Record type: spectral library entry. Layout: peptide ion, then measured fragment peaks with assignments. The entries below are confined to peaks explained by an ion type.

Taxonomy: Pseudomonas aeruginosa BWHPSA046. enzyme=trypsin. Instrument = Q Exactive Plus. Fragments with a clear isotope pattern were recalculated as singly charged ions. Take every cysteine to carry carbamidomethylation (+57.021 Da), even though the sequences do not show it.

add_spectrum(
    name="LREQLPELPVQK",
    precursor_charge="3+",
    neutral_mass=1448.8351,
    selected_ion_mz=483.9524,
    msms=[
    (527.293, 100, "b4"),
    (810.469, 93, "y7"),
    (471.292, 70, "y4"),
    (127.086, 51, "b2-NH3++"),
    (612.380, 37, "a5"),
    (866.471, 36, "b7"),
    (129.102, 36, "y1-H2O"),
    (640.378, 36, "b5"),
    (584.379, 25, "y5"),
    (101.071, 21, "immonium Q"),
    (258.144, 17, "y2-NH3"),
    (147.113, 16, "y1"),
    (325.186, 14, "PVQ internal"),
    (257.161, 12, "y2-H2O"),
    (275.170, 11, "y2"),
    (102.055, 10, "immonium E"),
    (130.087, 10, "y1-NH3")
]
)
Confidence: very high

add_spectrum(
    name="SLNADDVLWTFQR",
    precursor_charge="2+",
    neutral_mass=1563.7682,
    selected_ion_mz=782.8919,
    msms=[
    (850.461, 100, "y6"),
    (737.374, 96, "y5"),
    (1179.580, 89, "y9"),
    (551.294, 74, "y4"),
    (173.129, 73, "a2"),
    (1064.542, 47, "y8"),
    (200.140, 43, "LN-CO internal"),
    (1364.670, 37, "y11"),
    (120.081, 29, "immonium F"),
    (201.125, 29, "b2"),
    (175.119, 28, "y1"),
    (1250.612, 24, "y10"),
    (228.135, 23, "LN internal"),
    (949.526, 19, "y7"),
    (159.092, 18, "immonium W"),
    (186.088, 18, "NA internal"),
    (315.169, 17, "b3"),
    (158.092, 16, "y1-NH3"),
    (450.250, 16, "y3"),
    (386.201, 13, "b4"),
    (931.501, 13, "y7-H2O"),
    (183.114, 13, "b2-H2O"),
    (674.326, 9, "y11-NH3++"),
    (303.179, 8, "y2")
]
)
Confidence: very high

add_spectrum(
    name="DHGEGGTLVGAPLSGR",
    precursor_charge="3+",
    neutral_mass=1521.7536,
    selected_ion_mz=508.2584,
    msms=[
    (529.308, 100, "y5"),
    (657.365, 85, "y7"),
    (767.328, 40, "b8"),
    (654.245, 28, "b7"),
    (749.315, 26, "b8-H2O"),
    (175.119, 26, "y1"),
    (636.235, 18, "b7-H2O"),
    (110.072, 17, "immonium H"),
    (756.429, 12, "y8"),
    (600.344, 8, "y6"),
    (319.173, 6, "y3"),
    (432.255, 6, "y4")
]
)
Confidence: very high

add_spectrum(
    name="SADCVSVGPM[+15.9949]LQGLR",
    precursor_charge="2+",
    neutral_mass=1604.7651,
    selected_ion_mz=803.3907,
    msms=[
    (1073.576, 100, "y10"),
    (887.478, 98, "y8"),
    (823.483, 51, "y8-CH4SO"),
    (1009.579, 49, "y10-CH4SO"),
    (175.119, 26, "y1"),
    (986.546, 20, "y9"),
    (830.457, 18, "y7"),
    (274.103, 14, "b3"),
    (434.134, 8, "b4"),
    (473.288, 6, "y4")
]
)
Confidence: very high